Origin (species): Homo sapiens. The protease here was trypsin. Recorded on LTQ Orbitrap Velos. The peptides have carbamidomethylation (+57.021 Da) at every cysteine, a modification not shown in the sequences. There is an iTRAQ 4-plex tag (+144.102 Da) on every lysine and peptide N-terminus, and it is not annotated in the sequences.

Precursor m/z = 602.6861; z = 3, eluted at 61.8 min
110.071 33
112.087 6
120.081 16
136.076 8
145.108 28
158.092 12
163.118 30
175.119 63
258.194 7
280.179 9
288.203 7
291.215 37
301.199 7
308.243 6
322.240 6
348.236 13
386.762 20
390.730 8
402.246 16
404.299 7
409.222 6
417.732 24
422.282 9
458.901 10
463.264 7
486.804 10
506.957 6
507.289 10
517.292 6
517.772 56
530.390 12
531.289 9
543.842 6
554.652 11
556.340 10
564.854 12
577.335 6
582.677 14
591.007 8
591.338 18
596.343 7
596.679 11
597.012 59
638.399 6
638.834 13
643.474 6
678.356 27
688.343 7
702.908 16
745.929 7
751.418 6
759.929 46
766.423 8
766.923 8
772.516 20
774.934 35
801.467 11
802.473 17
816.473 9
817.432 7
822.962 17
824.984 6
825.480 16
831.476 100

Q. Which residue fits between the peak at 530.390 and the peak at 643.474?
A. Gap of 113.084 observed, consistent with residue mass 113.084 for leucine or isoleucine (L/I).

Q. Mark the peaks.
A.
- 175.119: y1 +R
- 288.203: y2 +L
- 402.246: y3 +N
- 531.289: y4 +E
- 678.356: y5 +F
- 417.732: y6(2+) +R
- 517.772: y8(2+) +AE
- 638.834: y10(2+) +LE
- 774.934: y11(2+) +K
- 258.194: b1 +I
- 530.390: b2 +K
- 643.474: b3 +L
- 322.240: b3(2+)
- 772.516: b4 +E
- 386.762: b4(2+)
- 422.282: b5(2+) +A
- 486.804: b6(2+) +E
- 564.854: b7(2+) +R
- 702.908: b9(2+) +FE
- 759.929: b10(2+) +N
- 816.473: b11(2+) +L
- 158.092: y1-NH3
- 817.432: y6-NH3
- 409.222: y6-NH3(2+)
- 766.423: y11-NH3(2+)
- 556.340: b7-NH3(2+)
- 751.418: b10-NH3(2+)
- 596.679: precursor-H2O(3+)
- 597.012: precursor-NH3(3+)
- 112.087: immonium R-NH3
- 120.081: immonium F
- 145.108: intact tag
- 766.923: y11-NH3(2+) isotope

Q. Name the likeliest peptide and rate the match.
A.
  IKLEAERFENLR [0.99]

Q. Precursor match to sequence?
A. m/z (calc) = 602.6874; error = -2.1 ppm.

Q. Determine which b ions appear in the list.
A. b1, b2, b3, b4, b5, b6, b7, b9, b10 and b11.